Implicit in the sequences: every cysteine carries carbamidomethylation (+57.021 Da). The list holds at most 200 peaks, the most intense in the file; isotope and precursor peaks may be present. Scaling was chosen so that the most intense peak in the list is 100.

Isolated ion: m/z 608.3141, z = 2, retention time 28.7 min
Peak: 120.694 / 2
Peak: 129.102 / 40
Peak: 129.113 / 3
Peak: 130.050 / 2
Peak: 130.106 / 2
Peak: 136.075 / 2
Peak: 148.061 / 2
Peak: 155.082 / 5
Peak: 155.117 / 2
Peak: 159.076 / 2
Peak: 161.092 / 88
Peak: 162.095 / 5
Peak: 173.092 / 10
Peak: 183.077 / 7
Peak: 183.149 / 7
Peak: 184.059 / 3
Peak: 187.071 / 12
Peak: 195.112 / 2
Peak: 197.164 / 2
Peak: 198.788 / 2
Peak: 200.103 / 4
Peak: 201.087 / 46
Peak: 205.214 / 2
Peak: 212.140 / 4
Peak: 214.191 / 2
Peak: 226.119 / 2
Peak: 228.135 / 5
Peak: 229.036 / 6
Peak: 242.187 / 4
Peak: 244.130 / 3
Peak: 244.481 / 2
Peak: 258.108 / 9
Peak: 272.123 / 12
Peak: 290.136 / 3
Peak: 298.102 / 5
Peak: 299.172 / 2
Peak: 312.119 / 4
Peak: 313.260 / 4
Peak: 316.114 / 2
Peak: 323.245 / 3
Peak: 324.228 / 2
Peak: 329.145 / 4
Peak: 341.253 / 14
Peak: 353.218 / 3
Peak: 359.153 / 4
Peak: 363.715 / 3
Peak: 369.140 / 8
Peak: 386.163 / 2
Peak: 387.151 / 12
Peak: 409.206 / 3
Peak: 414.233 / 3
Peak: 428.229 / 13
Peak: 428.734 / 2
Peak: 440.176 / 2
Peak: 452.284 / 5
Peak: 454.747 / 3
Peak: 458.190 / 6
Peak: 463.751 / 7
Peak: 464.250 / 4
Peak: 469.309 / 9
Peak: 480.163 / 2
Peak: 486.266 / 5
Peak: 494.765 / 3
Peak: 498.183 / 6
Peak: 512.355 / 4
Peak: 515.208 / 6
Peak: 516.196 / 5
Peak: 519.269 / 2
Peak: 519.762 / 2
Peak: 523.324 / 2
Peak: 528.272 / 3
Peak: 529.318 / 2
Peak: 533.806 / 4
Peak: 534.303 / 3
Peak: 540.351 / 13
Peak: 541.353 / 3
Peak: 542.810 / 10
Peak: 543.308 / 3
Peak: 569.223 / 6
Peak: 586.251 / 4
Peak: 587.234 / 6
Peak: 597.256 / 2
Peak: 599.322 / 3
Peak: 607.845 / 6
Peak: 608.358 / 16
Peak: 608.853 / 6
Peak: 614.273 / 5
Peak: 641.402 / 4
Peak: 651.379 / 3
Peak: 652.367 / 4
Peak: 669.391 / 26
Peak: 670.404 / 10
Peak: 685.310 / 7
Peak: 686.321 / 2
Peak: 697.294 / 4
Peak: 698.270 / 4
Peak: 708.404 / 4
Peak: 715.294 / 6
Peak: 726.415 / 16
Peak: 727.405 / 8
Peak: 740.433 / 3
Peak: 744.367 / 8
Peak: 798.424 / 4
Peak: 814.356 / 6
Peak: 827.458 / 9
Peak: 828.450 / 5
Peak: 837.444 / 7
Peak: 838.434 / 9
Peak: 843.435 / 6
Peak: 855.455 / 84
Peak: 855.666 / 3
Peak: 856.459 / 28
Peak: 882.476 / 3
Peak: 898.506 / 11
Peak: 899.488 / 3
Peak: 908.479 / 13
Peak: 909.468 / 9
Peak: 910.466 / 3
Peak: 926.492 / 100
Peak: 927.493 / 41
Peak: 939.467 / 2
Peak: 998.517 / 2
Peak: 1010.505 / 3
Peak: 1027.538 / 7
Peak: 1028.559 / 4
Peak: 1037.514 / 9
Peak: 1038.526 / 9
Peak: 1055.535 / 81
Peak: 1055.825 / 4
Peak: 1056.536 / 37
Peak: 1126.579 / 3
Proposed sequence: KIVQAEGEAEAA (confident)
Mods: none
Elemental formula: C51H86N14O20
Calculated monoisotopic mass: 1214.6143 Da
Precursor mass error: -0.5 ppm
Matched intensity: 71%
Bonds covered: 10 of 11
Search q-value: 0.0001
Protein: Prohibitin-2 (PHB2, Q99623)
Location: 224-235
Organism: Homo sapiens
Residues the ladder does not order: K1-I2
Interpreted peaks: 159.076 internal EG-CO, 161.092 y2, 162.095 y2 13C, 173.092 internal AE-CO, 183.077 internal AE-H2O, 187.071 internal EG, 200.103 internal QA, 201.087 internal AE, 214.191 a2, 228.135 internal VQ, 242.187 b2, 258.108 internal AEG, 272.123 y3-H2O, 290.136 y3, 298.102 internal EGE-H2O, 299.172 internal VQA, 313.260 a3, 316.114 internal EGE, 323.245 b3-H2O, 324.228 b3-NH3, 329.145 internal QAE, 341.253 b3, 363.715 b7++, 387.151 internal AEGE, 428.229 b8++, 428.734 b8++ 13C, 452.284 b4-NH3, 454.747 b9-H2O++, 463.751 b9++, 464.250 b9++ 13C, 469.309 b4, 512.355 a5, 519.269 b10-H2O++, 519.762 b10-NH3++, 523.324 b5-NH3, 528.272 b10++, 540.351 b5, 541.353 b5 13C, 641.402 a6, 651.379 b6-H2O, 652.367 b6-NH3, 669.391 b6, 708.404 b7-H2O, 726.415 b7, 827.458 a8, 837.444 b8-H2O, 838.434 b8-NH3, 855.455 b8, 856.459 b8 13C, 908.479 b9-H2O, 909.468 b9-NH3, 910.466 b9-NH3 13C, 926.492 b9, 927.493 b9 13C, 1027.538 a10, 1037.514 b10-H2O, 1038.526 b10-H2O 13C, 1055.535 b10, 1056.536 b10 13C, 1126.579 b11

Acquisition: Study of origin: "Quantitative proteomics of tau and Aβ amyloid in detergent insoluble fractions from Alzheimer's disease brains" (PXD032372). Sampled organism(s): Homo sapiens. Conditions of this sample: material: frontal cortex; clinical group: Alzheimer's disease. Proteolytic enzyme: Lys-N. Mass spectrometer: Orbitrap Eclipse. Fragmentation method: HCD.